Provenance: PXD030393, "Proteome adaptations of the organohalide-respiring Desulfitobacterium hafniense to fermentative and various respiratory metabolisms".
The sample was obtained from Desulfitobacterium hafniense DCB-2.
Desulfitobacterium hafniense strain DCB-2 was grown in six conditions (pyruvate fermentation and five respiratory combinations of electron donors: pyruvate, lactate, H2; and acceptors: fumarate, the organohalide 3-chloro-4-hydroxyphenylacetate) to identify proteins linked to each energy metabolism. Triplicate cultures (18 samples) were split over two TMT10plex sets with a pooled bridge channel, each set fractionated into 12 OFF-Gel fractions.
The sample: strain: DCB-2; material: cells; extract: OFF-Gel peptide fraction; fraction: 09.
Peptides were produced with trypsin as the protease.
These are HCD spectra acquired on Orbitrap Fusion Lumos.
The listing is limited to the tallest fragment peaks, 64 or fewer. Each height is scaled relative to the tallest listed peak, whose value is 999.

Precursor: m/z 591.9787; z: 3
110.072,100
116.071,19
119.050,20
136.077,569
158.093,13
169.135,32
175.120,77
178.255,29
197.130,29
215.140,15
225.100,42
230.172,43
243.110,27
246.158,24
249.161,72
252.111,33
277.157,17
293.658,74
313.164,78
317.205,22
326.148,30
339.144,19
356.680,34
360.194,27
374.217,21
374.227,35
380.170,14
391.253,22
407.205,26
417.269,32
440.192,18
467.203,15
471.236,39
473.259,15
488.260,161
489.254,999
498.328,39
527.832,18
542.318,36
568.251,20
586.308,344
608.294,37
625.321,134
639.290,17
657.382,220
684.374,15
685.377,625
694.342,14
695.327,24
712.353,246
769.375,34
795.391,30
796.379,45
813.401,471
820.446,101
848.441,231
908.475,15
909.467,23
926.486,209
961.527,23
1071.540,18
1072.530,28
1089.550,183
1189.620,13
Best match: [+229.1629]-SGDPVYITSHNQAR
Match confidence: near certain
PTMs: a TMT 6/10/11-plex tag on the N-terminus | Elemental formula: C73[13C]4H121N22[15N]O25 | Calculated mass: 1772.9009 Da | Precursor error: +7.6 ppm | Explained intensity: 93% | Bonds covered: 13 of 13 | Protein match: UPF0297 protein Dhaf_3564 (Dhaf_3564, B8FQC1) | Protein positions: 47-60 | Observed mass: 1772.914 Da | Peptide ends: one end was not made by the enzyme | Stretches of unproven order: none
Peak assignments: {"b3+": 489.254, "b5+": 685.377, "imm(Y)": 136.077, "y7+": 813.401, "b4+": 586.308, "y6+": 712.353, "b6+": 848.441, "a5+": 657.382, "y8+": 926.486, "y9+": 1089.550, "y4+": 488.260, "y5+": 625.321, "a6+": 820.446, "imm(H)": 110.072, "y5++": 313.164, "y1+": 175.120, "int(YI-CO)": 249.161, "y7-NH3+": 796.379, "cleaved tag": 230.172, "int(SH)": 225.100, "y5-NH3+": 608.294, "b2+": 374.227, "y6++": 356.680, "int(HN)": 252.111, "int(PV-CO)": 169.135, "y7-H2O+": 795.391, "int(TSH)": 326.148, "int(PV)": 197.130, "y9-NH3+": 1072.530, "int(PVY)": 360.194, "int(NQ)": 243.110, "y7++": 407.205, "y2+": 246.158, "y6-NH3+": 695.327, "b7+": 961.527, "y8-NH3+": 909.467, "b1+": 317.205, "y3+": 374.217, "int(SHN)": 339.144, "y9-H2O+": 1071.540, "int(TSHN)": 440.192, "int(YI)": 277.157, "int(SHNQ)": 467.203, "int(IT)": 215.140, "y8-H2O+": 908.475, "int(HNQ)": 380.170, "y6-H2O+": 694.342, "y1-NH3+": 158.093}